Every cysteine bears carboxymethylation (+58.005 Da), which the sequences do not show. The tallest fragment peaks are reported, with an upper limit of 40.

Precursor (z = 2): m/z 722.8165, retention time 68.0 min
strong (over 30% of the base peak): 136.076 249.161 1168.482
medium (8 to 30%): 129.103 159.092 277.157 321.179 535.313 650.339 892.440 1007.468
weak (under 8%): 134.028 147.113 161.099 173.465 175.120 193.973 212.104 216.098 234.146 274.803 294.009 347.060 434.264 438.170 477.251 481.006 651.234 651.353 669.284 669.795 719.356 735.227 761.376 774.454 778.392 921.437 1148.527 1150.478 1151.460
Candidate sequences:
- YICDNQDTISSK - 0.99
Molecular formula: C59H93N15O25S; Calculated mass: 1443.6188 Da; Backbone bonds with an ion: 10 of 11; Protein: Albumin (ALB, P02769); Protein positions: 286-297; Species: Bos taurus; Observed mass: 1443.618 Da; Stretches of unproven order: Y1-I2
Annotated peaks: {"y1 +K": 147.113, "y2 +S": 234.146, "y3 +S": 321.179, "y4 +I": 434.264, "y5 +T": 535.313, "y6 +D": 650.339, "y7 +Q": 778.392, "y8 +N": 892.440, "y9 +D": 1007.468, "y10 +C": 1168.482, "b2 +YI": 277.157, "b3 +C": 438.170, "y1-H2O": 129.103, "y7-NH3": 761.376, "y10-H2O": 1150.478, "y10-NH3": 1151.460, "a2": 249.161, "imm Y": 136.076}

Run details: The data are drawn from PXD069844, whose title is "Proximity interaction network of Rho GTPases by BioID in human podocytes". Taxonomy: Homo sapiens. Experimental condition: material: immortalized podocytes, streptavidin pulldown; treatment: BioID bait Rac1; genotype: wild type. The protease used was trypsin. The peptides were measured on Orbitrap Fusion.